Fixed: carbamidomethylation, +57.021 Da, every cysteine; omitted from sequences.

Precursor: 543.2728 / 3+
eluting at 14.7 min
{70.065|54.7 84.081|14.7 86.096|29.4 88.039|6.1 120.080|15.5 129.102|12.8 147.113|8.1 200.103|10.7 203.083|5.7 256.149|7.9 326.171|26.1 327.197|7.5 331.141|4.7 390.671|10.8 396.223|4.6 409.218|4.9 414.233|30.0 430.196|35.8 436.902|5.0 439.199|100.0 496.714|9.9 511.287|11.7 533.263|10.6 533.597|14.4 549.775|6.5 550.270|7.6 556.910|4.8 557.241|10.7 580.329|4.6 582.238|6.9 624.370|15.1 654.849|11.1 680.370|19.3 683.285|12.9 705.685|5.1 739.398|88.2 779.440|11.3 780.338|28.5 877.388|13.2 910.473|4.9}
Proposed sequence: GDFPIALEHDSKGNK
Match confidence: 60%
Peak assignments:
70.065 imm P
84.081 imm K-NH3
86.096 imm L/I
88.039 imm D
120.080 imm F
129.102 y1-H2O
147.113 y1
436.902 y12+++
549.775 y10++
654.849 y12++

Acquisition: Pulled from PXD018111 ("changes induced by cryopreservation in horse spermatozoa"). The sample under study is from Equus caballus. Colloid-centrifuged sperm washed in PBS, lysed in urea/thiourea/C7Bz0 buffer, reduced with DTT, alkylated with IAA, trypsin digested; Agilent 1290 UHPLC on AdvanceBio Peptide Mapping column, Agilent 6550 Q-TOF, positive ESI, auto MS/MS. Proteins were digested with trypsin. The method of fragmentation was CID.